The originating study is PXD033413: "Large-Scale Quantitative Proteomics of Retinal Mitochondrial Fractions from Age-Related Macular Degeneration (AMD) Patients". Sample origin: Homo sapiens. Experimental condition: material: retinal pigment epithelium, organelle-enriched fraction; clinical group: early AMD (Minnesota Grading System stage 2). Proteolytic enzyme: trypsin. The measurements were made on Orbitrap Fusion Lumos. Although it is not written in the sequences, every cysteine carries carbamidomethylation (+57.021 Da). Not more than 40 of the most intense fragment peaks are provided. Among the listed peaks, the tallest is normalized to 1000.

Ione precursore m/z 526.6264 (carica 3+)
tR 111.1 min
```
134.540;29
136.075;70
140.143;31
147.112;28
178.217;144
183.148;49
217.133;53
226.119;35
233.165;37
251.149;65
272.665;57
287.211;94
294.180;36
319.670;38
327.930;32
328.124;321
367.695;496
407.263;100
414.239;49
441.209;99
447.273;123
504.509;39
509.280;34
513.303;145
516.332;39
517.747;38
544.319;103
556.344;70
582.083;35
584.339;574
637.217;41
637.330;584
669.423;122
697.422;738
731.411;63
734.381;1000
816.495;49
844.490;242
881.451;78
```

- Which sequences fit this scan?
  * KGDLVAIFPPVLHGD (prob. 0.99)

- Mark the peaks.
  y3 (328.124), y4 (441.209), y6 (637.330), y7 (734.381), y7^2+ (367.695), y8 (881.451), b4 (414.239), b5 (513.303), b6 (584.339), b7 (697.422), b8 (844.490), a6 (556.344), a8 (816.495), internal LH (251.149), internal PPV (294.180), internal PPVL (407.263), internal PVLH (447.273), internal PPVLH (544.319)

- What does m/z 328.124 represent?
  The ion y3 gives the peak at m/z 328.124; it corresponds to the last 3 residues (HGD), charge 1+.